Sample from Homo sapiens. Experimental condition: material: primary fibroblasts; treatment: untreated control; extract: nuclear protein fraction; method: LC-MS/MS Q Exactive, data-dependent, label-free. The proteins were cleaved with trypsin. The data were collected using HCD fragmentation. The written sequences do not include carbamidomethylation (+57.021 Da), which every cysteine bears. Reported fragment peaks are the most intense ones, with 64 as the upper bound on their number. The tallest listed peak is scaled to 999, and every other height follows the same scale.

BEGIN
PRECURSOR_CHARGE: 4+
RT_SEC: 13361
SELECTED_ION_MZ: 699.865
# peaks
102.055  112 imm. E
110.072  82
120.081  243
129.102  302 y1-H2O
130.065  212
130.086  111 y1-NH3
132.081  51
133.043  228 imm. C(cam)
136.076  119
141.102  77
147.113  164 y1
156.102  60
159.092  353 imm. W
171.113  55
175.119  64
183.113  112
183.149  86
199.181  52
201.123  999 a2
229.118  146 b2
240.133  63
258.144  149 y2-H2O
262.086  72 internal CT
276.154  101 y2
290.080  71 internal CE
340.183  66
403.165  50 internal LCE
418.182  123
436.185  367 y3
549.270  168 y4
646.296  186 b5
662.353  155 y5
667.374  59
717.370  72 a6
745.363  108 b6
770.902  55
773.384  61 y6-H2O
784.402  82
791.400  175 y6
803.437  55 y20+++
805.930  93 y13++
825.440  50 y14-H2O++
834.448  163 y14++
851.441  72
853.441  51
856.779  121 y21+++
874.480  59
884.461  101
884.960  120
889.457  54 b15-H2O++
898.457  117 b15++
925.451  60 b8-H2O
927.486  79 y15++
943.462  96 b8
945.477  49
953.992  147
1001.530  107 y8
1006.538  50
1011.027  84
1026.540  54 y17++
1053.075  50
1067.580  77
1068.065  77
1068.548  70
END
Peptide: DLCTRVPTWGPLRGWPLELLCEK
Estimated confidence: 0.99
Competing matches: nothing close
Mods: only the fixed ones
Formula: C126H198N34O34S2
Calculated mass: 2795.4251 Da
Share of listed intensity explained: 66%
From protein: Interleukin enhancer-binding factor 3 (ILF3, Q12906)
Protein positions: 235-257
Species: Homo sapiens
Stretches of unproven order: D1-L2, T4-R5, P7-T8, P11-W15, P16-L17